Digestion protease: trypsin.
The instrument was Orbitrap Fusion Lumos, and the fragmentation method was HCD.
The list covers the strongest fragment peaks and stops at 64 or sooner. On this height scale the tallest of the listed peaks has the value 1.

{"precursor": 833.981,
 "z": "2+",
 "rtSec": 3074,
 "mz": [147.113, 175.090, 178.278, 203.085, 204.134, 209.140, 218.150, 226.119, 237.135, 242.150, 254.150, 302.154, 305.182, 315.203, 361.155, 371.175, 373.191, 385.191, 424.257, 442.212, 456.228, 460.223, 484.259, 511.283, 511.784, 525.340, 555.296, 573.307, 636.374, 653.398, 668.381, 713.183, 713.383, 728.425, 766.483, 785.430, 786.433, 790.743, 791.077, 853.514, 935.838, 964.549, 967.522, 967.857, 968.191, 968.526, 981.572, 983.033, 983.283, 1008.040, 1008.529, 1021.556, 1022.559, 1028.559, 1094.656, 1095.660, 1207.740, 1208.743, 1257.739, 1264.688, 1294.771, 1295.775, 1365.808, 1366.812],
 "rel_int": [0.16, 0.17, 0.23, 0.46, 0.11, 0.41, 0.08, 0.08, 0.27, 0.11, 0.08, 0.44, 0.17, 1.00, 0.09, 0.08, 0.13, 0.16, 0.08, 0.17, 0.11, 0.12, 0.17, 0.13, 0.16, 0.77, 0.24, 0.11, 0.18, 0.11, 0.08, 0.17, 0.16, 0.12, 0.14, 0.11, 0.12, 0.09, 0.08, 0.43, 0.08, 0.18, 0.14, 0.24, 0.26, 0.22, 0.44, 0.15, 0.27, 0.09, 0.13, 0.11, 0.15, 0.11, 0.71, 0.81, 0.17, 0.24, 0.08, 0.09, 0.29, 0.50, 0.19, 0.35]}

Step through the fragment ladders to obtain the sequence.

Charge 2+ and m/z 833.981 put the neutral mass of the precursor at 1665.947 Da.

y ladder as read from the C-terminus, with water plus a proton (19.018) as the base:
y1 147.113: +128.095 = K
y2 218.150: +71.037 = A
y3 315.203: +97.053 = P
y5 525.340: +210.137 = a gap, perhaps L/I + P
y6 653.398: +128.058 = Q
y7 766.483: +113.085 = L/I
y8 853.514: +87.031 = S
y9 981.572: +128.058 = Q
y10 1094.656: +113.084 = L/I
y11 1207.740: +113.084 = L/I
y12 1294.771: +87.031 = S
y13 1365.808: +71.037 = A
Interval from the last y ion to the full peptide (MH+): 301.15 = a gap that this step does not resolve

For the b series, read from the N-terminus and start from a proton (1.007):
b2 203.085: +202.078 = a gap, perhaps A + M, or D + S, or T + T
b3 302.154: +99.069 = V
b4 373.191: +71.037 = A
b5 460.223: +87.032 = S
b6 573.307: +113.084 = L/I

From these steps alone: {202.078}VASLLQSLQ{210.137}PAK. Any L could be I.

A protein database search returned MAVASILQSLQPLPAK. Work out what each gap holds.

MA weighs 202.078, for the gap of 202.078.
PL weighs 210.137, for the gap of 210.137.
The whole peptide comes to 1665.949 Da, against 1665.947 measured.

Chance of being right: 98%
Fragment annotation:
y1: 147.113
a2: 175.090
b2: 203.085
y2: 218.150
int(QP): 226.119
int(LQ): 242.150
b3: 302.154
y3: 315.203
b4: 373.191
b5-H2O: 442.212
b5: 460.223
y5: 525.340
b6-H2O: 555.296
b6: 573.307
y6-NH3: 636.374
y6: 653.398
b7-H2O: 668.381
y7: 766.483
y8: 853.514
y9-NH3: 964.549
y9: 981.572
y10: 1094.656
y10 13C: 1095.660
y11: 1207.740
y11 13C: 1208.743
y12: 1294.771
y13: 1365.808